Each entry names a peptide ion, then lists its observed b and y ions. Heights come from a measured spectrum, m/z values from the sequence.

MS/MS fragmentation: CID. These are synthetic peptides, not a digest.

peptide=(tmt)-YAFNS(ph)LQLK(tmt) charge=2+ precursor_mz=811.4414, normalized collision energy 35
730.502 <100> y4
376.276 <52> y1
725.382 <42> b4
489.360 <39> y2
617.418 <37> y3
1246.607 <37> b8
464.271 <34> b2
393.234 <32> b1
1133.523 <26> b7
611.339 <22> b3
1229.649 <22> y8
897.501 <12> y5
1158.612 <11> y7
365.755 <9> y4^2+
1011.544 <6> y6
579.810 <2> y7^2+
1005.464 <2> b6
506.276 <1> y6^2+

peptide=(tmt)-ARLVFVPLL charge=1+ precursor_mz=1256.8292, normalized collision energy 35
1125.735 <100> b8
1012.651 <49> b7
570.393 <37> b3
915.598 <16> b6
816.529 <12> b5
457.308 <8> b2
687.444 <7> y6
669.461 <5> b4
800.528 <5> y7
956.629 <3> y8

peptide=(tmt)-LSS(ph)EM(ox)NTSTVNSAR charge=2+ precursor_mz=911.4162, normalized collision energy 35
1225.548 <100> y11
835.427 <93> y8
734.379 <80> y7
343.254 <72> b1
949.470 <61> y9
447.231 <58> y4
1096.505 <55> y10
430.286 <54> b2
647.347 <54> y6
873.363 <53> b5
546.299 <45> y5
726.327 <29> b4
987.406 <22> b6
1392.546 <20> y12
1489.644 <20> b11
1479.578 <17> y13
333.188 <16> y3
1647.714 <14> b13
597.285 <13> b3
1375.601 <13> b10
613.278 <11> y11^2+
1088.453 <10> b7
740.293 <7> y13^2+
696.777 <6> y12^2+
1276.533 <6> b9
367.693 <5> y7^2+
475.239 <4> y9^2+
1175.485 <3> b8
1576.676 <2> b12
418.217 <1> y8^2+

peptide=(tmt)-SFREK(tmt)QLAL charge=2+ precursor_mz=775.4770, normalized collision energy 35
709.930 <100> b8^2+
674.411 <66> b7^2+
617.869 <42> b6^2+
801.540 <13> y5
749.414 <12> b4
553.840 <10> b5^2+
620.372 <6> b3
930.582 <6> y6
317.202 <3> b1
1234.731 <3> b6
1233.752 <2> y8
464.271 <1> b2
543.845 <1> y7^2+
1086.683 <1> y7
1106.672 <1> b5

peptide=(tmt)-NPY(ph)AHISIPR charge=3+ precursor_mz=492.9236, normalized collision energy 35
446.699 <100> b5^2+
472.288 <95> y4
585.372 <57> y5
651.826 <24> b9^2+
567.279 <23> y9^2+
344.213 <18> b1
361.719 <15> y6^2+
755.333 <15> b4
175.119 <11> y1
272.172 <10> y2
503.241 <9> b6^2+
441.266 <8> b2
397.238 <7> y7^2+
546.758 <6> b7^2+
684.296 <6> b3
722.431 <6> y6
385.256 <5> y3
892.392 <4> b5
793.468 <3> y7
603.299 <2> b8^2+

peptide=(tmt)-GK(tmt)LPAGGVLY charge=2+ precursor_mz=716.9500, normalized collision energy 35
569.871 <100> b8^2+
626.413 <93> b9^2+
520.337 <46> b7^2+
757.534 <10> b3
463.315 <9> b5^2+
491.826 <7> b6^2+
676.366 <5> y7
644.450 <4> b2
1138.735 <4> b8
1039.666 <3> b7
925.624 <2> b5
295.165 <1> y2
789.451 <1> y8
982.645 <1> b6

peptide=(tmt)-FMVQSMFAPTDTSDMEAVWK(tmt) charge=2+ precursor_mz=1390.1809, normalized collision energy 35
1171.584 <100> b8
1608.778 <93> y12
1100.547 <71> b7
953.479 <37> b6
1295.650 <35> y9
992.544 <28> y6
1679.815 <28> y13
562.355 <24> y2
735.406 <22> b4
822.438 <22> b5
607.348 <19> b3
1484.712 <19> b11
508.279 <16> b2
1826.883 <16> y14
732.461 <15> y4
1787.818 <10> b14
661.423 <8> y3
1194.603 <8> y8
861.503 <5> y5
1107.571 <5> y7
1957.924 <5> y15
1410.677 <4> y10
1511.725 <4> y11
804.892 <3> y12^2+
1369.685 <3> b10
1585.759 <2> b12
1268.637 <1> b9
1672.791 <1> b13

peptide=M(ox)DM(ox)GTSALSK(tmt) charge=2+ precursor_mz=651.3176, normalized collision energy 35
463.308 <100> y2
576.392 <65> y3
734.461 <46> y5
376.276 <39> y1
839.327 <25> b8
577.800 <22> y9^2+
892.530 <22> y7
726.243 <16> b7
568.174 <15> b5
835.509 <10> y6
926.359 <9> b9
410.105 <8> b3
520.286 <8> y8^2+
467.126 <4> b4
647.429 <4> y4
263.070 <3> b2
1039.566 <3> y8
446.769 <1> y7^2+

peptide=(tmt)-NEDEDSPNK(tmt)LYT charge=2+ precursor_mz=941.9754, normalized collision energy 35
832.352 <100> b5
1051.599 <78> y7
800.915 <61> b10^2+
882.446 <45> b11^2+
744.373 <39> b9^2+
588.283 <34> b3
1295.668 <21> y9
964.567 <12> y6
919.384 <10> b6
717.325 <8> b4
473.256 <7> b2
1166.625 <7> y8
1410.695 <5> y10
753.471 <4> y4
867.514 <4> y5
344.213 <3> b1
1130.480 <3> b8
1539.738 <2> y11
770.372 <1> y11^2+
1016.437 <1> b7

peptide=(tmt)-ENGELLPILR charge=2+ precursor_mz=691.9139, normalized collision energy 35
885.488 <100> b6
659.320 <49> b4
772.404 <44> b5
724.508 <37> y6
498.340 <33> y4
1024.615 <30> y9
1208.709 <24> b9
1095.625 <22> b8
473.256 <21> b2
359.213 <20> b1
910.572 <18> y8
611.424 <11> y5
530.277 <7> b3
288.203 <4> y2
853.551 <3> y7
982.541 <3> b7
401.287 <1> y3

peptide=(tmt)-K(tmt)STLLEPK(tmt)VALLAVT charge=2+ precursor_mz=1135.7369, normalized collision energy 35
1076.208 <100> b14^2+
991.155 <87> b12^2+
1026.674 <70> b13^2+
934.613 <59> b11^2+
878.071 <20> b10^2+
842.552 <19> b9^2+
1001.676 <16> b5
793.018 <12> b8^2+
888.592 <9> b4
775.508 <5> b3
587.376 <4> y6
674.460 <2> b2
1043.703 <2> y8
1269.798 <2> y10
1684.046 <2> y14
614.389 <1> b7^2+
748.487 <1> y12^2+
1140.755 <1> y9
1382.882 <1> y11

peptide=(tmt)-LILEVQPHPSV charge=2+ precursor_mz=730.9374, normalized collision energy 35
925.592 <100> b6
580.355 <85> b8^2+
698.465 <71> b4
672.398 <66> b10^2+
1159.704 <29> b8
536.283 <22> y5
797.533 <21> b5
302.171 <18> y3
569.422 <14> b3
343.254 <11> b1
664.341 <10> y6
456.338 <9> b2
628.882 <9> b9^2+
763.410 <7> y7
1118.620 <7> y10
1005.536 <6> y9
559.814 <3> y10^2+
439.230 <2> y4
1022.645 <2> b7
892.452 <1> y8

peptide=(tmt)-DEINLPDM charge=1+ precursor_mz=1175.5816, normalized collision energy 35
814.451 <100> b5
701.367 <63> b4
1026.531 <44> b7
587.324 <14> b3
474.240 <12> b2
345.197 <3> b1
702.349 <3> y6
831.392 <3> y7
911.504 <3> b6

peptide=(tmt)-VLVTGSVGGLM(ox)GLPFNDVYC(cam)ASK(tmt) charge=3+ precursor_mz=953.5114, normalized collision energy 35
1429.829 <100> b13
715.353 <95> y10^2+
857.439 <19> y5
885.561 <15> b7
376.276 <13> y1
541.391 <11> b3
694.376 <11> y4
987.487 <11> y16^2+
1112.688 <11> b10
642.439 <9> b4
786.492 <9> b6
800.406 <9> y12^2+
930.465 <8> y14^2+
463.308 <7> y2
942.582 <7> b8
1071.534 <7> y7
873.923 <6> y13^2+
999.604 <6> b9
1259.723 <6> b11
534.345 <5> y3
771.895 <5> y11^2+
1185.577 <5> y8
1316.745 <5> b12
442.323 <4> b2
699.460 <4> b5
666.826 <3> y9^2+
1037.021 <3> y17^2+
1599.804 <3> y12
329.239 <2> b1
1080.537 <2> y18^2+
1109.048 <2> y19^2+
1159.572 <2> y20^2+
1265.648 <2> y22^2+
1332.646 <2> y9
536.271 <1> y7^2+
593.292 <1> y8^2+